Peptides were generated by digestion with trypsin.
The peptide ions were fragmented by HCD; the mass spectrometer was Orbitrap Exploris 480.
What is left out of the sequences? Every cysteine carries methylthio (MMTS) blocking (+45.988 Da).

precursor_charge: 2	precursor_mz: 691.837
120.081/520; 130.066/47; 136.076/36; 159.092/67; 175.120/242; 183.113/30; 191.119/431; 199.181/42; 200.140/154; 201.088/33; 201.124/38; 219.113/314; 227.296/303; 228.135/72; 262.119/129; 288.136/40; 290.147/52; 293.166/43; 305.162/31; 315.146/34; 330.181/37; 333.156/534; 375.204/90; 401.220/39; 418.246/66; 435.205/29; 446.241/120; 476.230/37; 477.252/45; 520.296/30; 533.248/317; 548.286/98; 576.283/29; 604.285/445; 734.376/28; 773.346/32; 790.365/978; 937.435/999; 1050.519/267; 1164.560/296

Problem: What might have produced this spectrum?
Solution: AFNLFWAGWDR, probability 0.99

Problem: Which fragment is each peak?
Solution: 937.435 y7+; 790.365 y6+; 333.156 b3+; 120.081 imm F; 604.285 y5+; 191.119 a2+; 533.248 y4+; 219.113 b2+; 1164.560 y9+; 1050.519 y8+; 175.120 y1+; 200.140 int. NL-CO; 262.119 int. FN; 446.241 b4+; 375.204 int. FNL; 228.135 int. NL; 159.092 imm W; 418.246 a4+; 290.147 y2+; 476.230 y3+; 315.146 b3-H2O+; 773.346 y6-NH3+; 305.162 a3+; 576.283 b5-NH3+

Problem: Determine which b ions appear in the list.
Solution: b2, b3 and b4.